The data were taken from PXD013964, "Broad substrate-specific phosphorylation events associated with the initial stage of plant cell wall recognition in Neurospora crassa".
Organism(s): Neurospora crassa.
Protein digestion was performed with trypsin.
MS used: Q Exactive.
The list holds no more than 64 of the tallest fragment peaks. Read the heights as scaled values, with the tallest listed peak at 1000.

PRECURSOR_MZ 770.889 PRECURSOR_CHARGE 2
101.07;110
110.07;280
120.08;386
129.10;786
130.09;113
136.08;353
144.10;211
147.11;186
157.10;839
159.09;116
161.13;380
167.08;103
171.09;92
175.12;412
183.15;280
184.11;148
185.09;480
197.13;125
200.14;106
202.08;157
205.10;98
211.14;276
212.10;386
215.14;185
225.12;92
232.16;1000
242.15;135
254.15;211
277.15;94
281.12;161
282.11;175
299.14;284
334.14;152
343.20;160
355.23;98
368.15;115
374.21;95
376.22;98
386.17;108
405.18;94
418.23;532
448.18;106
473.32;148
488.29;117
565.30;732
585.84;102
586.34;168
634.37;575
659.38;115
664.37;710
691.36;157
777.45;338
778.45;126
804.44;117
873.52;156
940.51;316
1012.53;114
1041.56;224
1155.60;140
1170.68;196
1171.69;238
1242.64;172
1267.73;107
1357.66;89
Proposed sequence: SPNSNTYIVFGE[Methyl]AK (0.60)
Identified fragments:
101.07;110 (?)
110.07;280 (?)
120.08;386 (imm. F)
129.10;786 (y1-H2O)
130.09;113 (y1-NH3)
136.08;353 (imm. Y)
144.10;211 (?)
147.11;186 (y1)
157.10;839 (a2)
159.09;116 (?)
161.13;380 (?)
167.08;103 (b2-H2O)
171.09;92 (?)
175.12;412 (?)
183.15;280 (?)
184.11;148 (int PN-CO)
185.09;480 (b2)
197.13;125 (?)
200.14;106 (y2-H2O)
202.08;157 (int NS)
205.10;98 (int FG)
211.14;276 (?)
212.10;386 (int PN)
215.14;185 (?)
225.12;92 (?)
232.16;1000 (?)
242.15;135 (?)
254.15;211 (?)
277.15;94 (int YI)
281.12;161 (b3-H2O)
282.11;175 (b3-NH3)
299.14;284 (b3)
334.14;152 (?)
343.20;160 (y3-H2O)
355.23;98 (?)
368.15;115 (b4-H2O)
374.21;95 (?)
376.22;98 (int YIV)
386.17;108 (b4)
405.18;94 (?)
418.23;532 (y4)
448.18;106 (?)
473.32;148 (?)
488.29;117 (?)
565.30;732 (y5)
585.84;102 (?)
586.34;168 (?)
634.37;575 (?)
659.38;115 (?)
664.37;710 (y6)
691.36;157 (?)
777.45;338 (y7)
778.45;126 (?)
804.44;117 (?)
873.52;156 (?)
940.51;316 (y8)
1012.53;114 (?)
1041.56;224 (y9)
1155.60;140 (y10)
1170.68;196 (?)
1171.69;238 (?)
1242.64;172 (y11)
1267.73;107 (?)
1357.66;89 (?)